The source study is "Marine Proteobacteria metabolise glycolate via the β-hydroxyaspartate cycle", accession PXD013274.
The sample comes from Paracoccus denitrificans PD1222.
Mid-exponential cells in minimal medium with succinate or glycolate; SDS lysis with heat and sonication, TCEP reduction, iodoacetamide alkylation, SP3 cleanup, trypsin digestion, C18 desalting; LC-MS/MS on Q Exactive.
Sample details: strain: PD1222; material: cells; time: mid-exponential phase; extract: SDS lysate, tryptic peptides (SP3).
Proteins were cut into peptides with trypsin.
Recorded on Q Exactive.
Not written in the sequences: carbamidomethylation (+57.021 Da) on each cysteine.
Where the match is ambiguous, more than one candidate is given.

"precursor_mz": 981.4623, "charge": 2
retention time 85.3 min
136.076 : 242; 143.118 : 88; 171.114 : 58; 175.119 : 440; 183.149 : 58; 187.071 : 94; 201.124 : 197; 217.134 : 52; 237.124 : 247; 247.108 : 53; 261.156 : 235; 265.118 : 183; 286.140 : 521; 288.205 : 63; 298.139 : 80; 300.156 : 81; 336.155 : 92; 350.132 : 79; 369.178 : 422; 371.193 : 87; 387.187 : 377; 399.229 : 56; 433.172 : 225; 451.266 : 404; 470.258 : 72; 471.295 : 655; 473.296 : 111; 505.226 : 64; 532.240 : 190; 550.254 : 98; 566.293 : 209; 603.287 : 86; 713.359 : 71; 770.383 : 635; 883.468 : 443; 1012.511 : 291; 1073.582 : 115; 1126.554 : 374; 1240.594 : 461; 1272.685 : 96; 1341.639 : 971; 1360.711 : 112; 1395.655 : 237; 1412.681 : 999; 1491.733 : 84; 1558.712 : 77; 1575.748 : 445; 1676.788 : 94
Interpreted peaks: Imm-Y (136.076); internal LG-CO (143.118); internal LG (171.114); y1 (175.119); b2 (187.071); internal VT (201.124); internal TY-CO (237.124); internal TY-H2O (247.108); internal TY (265.118); b3 (286.140); y2 (288.205); internal ELG (300.156); internal TYA (336.155); b4-H2O (369.178); b4 (387.187); y3 (451.266); b5-H2O (532.240); b5 (550.254); y4 (566.293); y5 (713.359); y6 (770.383); y7 (883.468); y8 (1012.511); y9 (1126.554); y10 (1240.594); y11 (1341.639); y12-NH3 (1395.655); y12 (1412.681); y13-NH3 (1558.712); y13 (1575.748); y14 (1676.788)
Match: ADVTYATNNELGFDYLR, very high
Theoretical neutral mass: 1960.9167 Da | Precursor error: -3.4 ppm | Intensity explained: 80% | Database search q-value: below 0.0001 | Taxon: Paracoccus denitrificans | Observed mass: 1960.910 Da